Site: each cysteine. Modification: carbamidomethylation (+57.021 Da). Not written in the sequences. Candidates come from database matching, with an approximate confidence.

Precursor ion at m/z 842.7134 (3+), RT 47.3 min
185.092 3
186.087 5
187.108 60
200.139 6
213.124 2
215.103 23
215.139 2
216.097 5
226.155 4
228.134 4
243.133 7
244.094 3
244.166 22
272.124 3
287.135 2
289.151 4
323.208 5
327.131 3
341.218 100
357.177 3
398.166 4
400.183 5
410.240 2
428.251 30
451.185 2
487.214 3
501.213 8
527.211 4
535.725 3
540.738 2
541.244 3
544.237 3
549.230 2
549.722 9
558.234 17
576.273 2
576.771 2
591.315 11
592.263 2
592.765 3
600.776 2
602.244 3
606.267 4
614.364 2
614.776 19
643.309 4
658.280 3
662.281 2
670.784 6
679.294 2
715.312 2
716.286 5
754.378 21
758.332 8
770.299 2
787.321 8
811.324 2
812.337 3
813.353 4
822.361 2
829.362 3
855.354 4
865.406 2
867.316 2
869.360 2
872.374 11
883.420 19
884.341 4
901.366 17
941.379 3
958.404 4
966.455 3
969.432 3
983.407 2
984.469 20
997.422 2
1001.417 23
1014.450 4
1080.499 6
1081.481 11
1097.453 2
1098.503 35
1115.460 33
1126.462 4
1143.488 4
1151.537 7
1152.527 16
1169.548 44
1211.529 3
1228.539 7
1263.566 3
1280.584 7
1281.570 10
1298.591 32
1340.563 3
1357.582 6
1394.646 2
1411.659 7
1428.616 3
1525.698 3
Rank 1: none found
Measured neutral mass: 2525.118 Da

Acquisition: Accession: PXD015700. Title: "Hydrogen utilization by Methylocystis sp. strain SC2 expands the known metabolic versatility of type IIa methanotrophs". The biological material was derived from Methylocystis hydrogenophila. Recorded for this sample: strain: SC2; material: cells. Proteins were cut into peptides with trypsin. Instrument = Q Exactive.